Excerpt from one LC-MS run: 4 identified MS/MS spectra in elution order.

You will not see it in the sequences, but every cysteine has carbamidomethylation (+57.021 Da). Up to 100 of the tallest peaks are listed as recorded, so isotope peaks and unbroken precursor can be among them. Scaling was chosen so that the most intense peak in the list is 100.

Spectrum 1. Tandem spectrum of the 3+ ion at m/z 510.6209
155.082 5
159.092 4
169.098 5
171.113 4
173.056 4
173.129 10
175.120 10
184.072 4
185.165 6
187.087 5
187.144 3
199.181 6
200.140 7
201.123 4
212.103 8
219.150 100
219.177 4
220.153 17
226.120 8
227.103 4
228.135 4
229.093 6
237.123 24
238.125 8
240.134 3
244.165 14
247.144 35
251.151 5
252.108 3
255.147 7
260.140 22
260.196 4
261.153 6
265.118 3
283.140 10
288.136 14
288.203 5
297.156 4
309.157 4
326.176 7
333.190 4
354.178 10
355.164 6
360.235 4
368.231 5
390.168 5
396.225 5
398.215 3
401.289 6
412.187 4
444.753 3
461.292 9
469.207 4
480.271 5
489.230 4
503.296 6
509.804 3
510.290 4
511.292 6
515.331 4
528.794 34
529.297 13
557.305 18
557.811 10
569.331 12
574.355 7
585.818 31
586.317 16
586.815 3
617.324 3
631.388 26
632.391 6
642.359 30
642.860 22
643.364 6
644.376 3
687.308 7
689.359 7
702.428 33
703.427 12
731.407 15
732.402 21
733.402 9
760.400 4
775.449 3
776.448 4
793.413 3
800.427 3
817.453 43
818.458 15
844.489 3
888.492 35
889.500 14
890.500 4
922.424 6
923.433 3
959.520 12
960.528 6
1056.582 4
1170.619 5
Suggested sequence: FVLGGPAADAGLTGRK (prob. 99%)
Fragment matches:
m/z 155.082: GP internal
m/z 169.098: PA internal
m/z 171.113: LG internal
m/z 212.103: GGP internal
m/z 219.150: a2
m/z 220.153: a2 M+1
m/z 226.120: GPA internal
m/z 228.135: LGG internal
m/z 240.134: PAA internal
m/z 247.144: b2
m/z 283.140: GGPA internal
m/z 297.156: GPAA internal
m/z 355.164: PAAD internal
m/z 360.235: b3
m/z 444.753: y9^2
m/z 461.292: y4
m/z 480.271: y10^2
m/z 528.794: y11^2
m/z 529.297: y11^2 M+1
m/z 557.305: y12^2
m/z 557.811: y12^2 M+1
m/z 585.818: y13^2
m/z 586.317: y13^2 M+1
m/z 586.815: y13^2 M+2
m/z 631.388: y6
m/z 632.391: y6 M+1
m/z 642.359: b7
m/z 643.364: b7 M+1
m/z 702.428: y7
m/z 703.427: y7 M+1
m/z 800.427: y8-NH3
m/z 817.453: y8
m/z 818.458: y8 M+1
m/z 888.492: y9
m/z 889.500: y9 M+1
m/z 890.500: y9 M+2
m/z 959.520: y10
m/z 960.528: y10 M+1
m/z 1056.582: y11
m/z 1170.619: b13
Probable co-eluting peptide: LHGDTYLSENLIR, charge 3, m/z 510.94; its peaks: y1 175.120, b2 251.151, y2 288.203, y3 401.289, y4 515.331, y5 644.376, b6 687.308, y6 731.407, y7 844.489

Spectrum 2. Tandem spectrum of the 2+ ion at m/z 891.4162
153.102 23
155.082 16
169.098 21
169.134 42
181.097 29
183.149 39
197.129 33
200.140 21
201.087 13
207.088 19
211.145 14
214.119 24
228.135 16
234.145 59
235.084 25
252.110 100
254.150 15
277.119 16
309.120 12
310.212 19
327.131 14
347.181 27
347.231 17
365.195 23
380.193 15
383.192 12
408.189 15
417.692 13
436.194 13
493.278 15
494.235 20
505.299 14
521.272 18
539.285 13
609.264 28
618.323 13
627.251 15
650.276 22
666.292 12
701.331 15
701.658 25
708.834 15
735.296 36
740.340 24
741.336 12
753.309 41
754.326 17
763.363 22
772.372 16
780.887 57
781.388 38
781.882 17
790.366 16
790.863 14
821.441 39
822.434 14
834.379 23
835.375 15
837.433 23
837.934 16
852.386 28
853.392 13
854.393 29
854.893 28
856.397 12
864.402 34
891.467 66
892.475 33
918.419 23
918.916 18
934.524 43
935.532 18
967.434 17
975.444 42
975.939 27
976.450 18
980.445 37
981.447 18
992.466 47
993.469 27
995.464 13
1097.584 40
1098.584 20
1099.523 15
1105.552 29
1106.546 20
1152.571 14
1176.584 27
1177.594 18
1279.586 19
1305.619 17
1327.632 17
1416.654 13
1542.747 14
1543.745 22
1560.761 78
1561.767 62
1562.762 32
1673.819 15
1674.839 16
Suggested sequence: EAFEEAIQTLSDDSAR (prob. 99%)
Fragment matches:
m/z 201.087: b2
m/z 650.276: y6
m/z 708.834: y13-H2O^2
m/z 763.363: y7
m/z 790.366: b7
m/z 864.402: y8
m/z 918.419: b8
m/z 975.444: y9-NH3
m/z 976.450: y9-NH3 M+1
m/z 992.466: y9
m/z 993.469: y9 M+1
m/z 1105.552: y10
m/z 1106.546: y10 M+1
m/z 1176.584: y11
m/z 1177.594: y11 M+1
m/z 1305.619: y12
m/z 1416.654: y13-H2O

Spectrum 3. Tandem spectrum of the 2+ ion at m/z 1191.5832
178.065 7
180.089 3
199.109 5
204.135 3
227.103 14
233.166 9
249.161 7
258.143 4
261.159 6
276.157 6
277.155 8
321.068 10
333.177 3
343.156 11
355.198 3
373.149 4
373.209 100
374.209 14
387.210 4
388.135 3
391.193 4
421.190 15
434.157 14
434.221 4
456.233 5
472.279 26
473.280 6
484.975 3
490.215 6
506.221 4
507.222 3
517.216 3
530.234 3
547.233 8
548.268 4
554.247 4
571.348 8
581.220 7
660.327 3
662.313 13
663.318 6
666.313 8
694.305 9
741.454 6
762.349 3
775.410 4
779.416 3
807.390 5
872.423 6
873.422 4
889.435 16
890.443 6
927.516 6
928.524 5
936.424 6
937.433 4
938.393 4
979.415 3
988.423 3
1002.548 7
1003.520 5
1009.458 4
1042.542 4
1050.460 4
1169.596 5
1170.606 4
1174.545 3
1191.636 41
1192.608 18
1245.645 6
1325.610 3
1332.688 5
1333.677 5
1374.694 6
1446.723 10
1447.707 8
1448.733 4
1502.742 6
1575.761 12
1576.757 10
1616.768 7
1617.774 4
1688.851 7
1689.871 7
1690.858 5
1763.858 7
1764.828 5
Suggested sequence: FLCCLLENYQNGEGIVVPEK (prob. 99%)
Fragment matches:
m/z 199.109: PE-CO internal
m/z 227.103: PE internal
m/z 233.166: a2
m/z 258.143: y2-H2O
m/z 261.159: b2
m/z 276.157: y2
m/z 321.068: CC internal
m/z 355.198: y3-H2O
m/z 373.209: y3
m/z 374.209: y3 M+1
m/z 387.210: CLL internal
m/z 421.190: b3
m/z 472.279: y4
m/z 473.280: y4 M+1
m/z 547.233: LCCL internal
m/z 571.348: y5
m/z 581.220: b4
m/z 666.313: a5
m/z 694.305: b5
m/z 741.454: y7
m/z 807.390: b6
m/z 927.516: y9
m/z 928.524: y9 M+1
m/z 936.424: b7
m/z 937.433: b7 M+1
m/z 1050.460: b8
m/z 1332.688: y12
m/z 1446.723: y13
m/z 1575.761: y14
m/z 1576.757: y14 M+1
m/z 1688.851: y15

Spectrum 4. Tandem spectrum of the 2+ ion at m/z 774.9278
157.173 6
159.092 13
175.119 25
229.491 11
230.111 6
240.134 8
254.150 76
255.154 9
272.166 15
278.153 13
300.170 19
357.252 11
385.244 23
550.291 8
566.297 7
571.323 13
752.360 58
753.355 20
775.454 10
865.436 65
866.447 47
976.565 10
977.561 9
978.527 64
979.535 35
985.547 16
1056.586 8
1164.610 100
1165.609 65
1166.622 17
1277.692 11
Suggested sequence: ASLIWIIGEYVER (prob. 99%)
Fragment matches:
m/z 159.092: imm. W
m/z 175.119: y1
m/z 254.150: b3-H2O
m/z 255.154: b3-H2O M+1
m/z 300.170: IW internal
m/z 357.252: a4
m/z 385.244: b4
m/z 566.297: y4
m/z 571.323: b5
m/z 752.360: y6
m/z 865.436: y7
m/z 866.447: y7 M+1
m/z 978.527: y8
m/z 979.535: y8 M+1
m/z 1164.610: y9
m/z 1165.609: y9 M+1
m/z 1166.622: y9 M+2
m/z 1277.692: y10

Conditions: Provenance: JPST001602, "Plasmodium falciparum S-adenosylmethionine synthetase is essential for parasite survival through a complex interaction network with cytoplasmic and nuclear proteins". Biotin labelling (50 µM); streptavidin bead enrichment; SP3 tryptic digestion; nanoLC on HSS-T3 C18 with a 40-min gradient; Orbitrap Exploris 480 positive-mode DDA Top10; label-free quantification in MaxQuant; three technical replicates. Recorded for this sample: organism: Plasmodium falciparum; strain: NF54; extract: streptavidin pull-down of biotinylated proteins; method: nanoLC-MS/MS Orbitrap Exploris 480 DDA positive mode. Proteins were digested with trypsin. Fragmentation technique: HCD.